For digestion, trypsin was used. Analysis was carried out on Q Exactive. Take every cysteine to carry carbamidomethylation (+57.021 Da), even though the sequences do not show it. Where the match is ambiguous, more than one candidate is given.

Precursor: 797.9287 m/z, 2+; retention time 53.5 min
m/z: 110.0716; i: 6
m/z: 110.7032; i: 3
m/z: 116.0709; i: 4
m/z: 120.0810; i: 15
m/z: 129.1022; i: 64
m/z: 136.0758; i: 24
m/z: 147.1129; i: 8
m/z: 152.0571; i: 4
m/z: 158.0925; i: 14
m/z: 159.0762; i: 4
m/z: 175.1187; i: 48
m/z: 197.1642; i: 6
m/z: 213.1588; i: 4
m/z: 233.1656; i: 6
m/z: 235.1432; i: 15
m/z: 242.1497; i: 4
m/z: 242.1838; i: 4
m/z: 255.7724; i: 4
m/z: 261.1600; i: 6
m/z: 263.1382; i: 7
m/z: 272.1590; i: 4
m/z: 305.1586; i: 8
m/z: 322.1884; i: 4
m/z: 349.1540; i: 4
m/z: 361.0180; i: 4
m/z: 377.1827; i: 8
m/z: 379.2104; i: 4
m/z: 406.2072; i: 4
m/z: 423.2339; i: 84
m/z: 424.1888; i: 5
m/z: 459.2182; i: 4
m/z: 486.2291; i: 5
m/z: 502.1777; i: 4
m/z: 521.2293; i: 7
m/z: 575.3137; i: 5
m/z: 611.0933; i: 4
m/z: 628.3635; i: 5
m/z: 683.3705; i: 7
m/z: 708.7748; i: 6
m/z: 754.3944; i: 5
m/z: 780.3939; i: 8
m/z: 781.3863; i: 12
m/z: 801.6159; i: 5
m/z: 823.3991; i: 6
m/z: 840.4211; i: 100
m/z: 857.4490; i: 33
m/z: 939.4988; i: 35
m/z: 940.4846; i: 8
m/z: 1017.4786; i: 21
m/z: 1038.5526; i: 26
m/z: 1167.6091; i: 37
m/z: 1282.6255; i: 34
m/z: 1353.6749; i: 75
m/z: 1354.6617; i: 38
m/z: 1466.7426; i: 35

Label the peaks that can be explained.
immonium Y: 136.08
y1-NH3: 158.09
y1: 175.12
b2: 242.18
y6-NH3: 823.40
y6: 840.42
y7: 939.50
y8: 1038.55
y9: 1167.61
y10: 1282.63
y11: 1353.67
y12: 1466.74

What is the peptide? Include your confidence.
KIADEVVPYYLER (prob. 99%)
Further peaks fit a co-eluting peptide: VYNAMCPNAWIEK (2+, m/z 798.37): y1 147.11, b2 263.14, b3 377.18, y4 575.31, y7 857.45, y8 1017.48